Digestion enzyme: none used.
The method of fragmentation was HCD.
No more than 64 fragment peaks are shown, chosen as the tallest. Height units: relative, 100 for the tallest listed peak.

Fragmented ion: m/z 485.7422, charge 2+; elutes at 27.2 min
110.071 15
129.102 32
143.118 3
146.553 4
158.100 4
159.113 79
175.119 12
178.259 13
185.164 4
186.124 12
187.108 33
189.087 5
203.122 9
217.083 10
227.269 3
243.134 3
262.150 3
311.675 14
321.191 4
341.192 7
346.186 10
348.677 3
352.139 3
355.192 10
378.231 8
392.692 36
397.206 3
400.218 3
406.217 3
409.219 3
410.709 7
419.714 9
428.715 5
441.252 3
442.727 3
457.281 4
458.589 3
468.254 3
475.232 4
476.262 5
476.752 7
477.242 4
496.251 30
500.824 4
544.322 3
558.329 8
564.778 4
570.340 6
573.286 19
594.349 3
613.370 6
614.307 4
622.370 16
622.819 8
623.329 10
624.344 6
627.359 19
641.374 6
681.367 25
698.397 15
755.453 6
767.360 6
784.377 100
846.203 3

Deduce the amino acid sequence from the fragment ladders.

For the precursor at m/z 485.7422 in charge state 2+, the neutral mass is 969.470 Da.

The y ions, taken from the C-terminus, build up from water plus a proton (19.018):
y1 175.119: +156.101 = R
y2 262.150: +87.031 = S
y3 409.219: +147.069 = F
y4 496.251: +87.032 = S
y5 624.344: +128.093 = K
y6 681.367: +57.023 = G
y7 784.377: +103.010 = C
Final y -> MH+: 186.10 = a gap that fits S + V (order open)

b series, read from the N-terminus, starting from a proton (1.007):
b2 187.108: +186.101 = a gap that fits S + V (order open)
b 475.232: +288.124 = an unread stretch

These steps get as far as [186.101]CGKSFSR, leaving the gaps open.

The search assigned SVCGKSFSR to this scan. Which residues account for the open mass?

SV accounts for the 186.101 gap (calc. 186.100).
Calculated mass 969.470 Da; observed 969.470 Da.

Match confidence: 0.99
Marked peaks:
159.11	a_2
175.12	y_1
186.12	GK internal
187.11	b_2
262.15	y_2
392.69	y_7++
409.22	y_3
475.23	b_5
496.25	y_4
624.34	y_5
681.37	y_6
784.38	y_7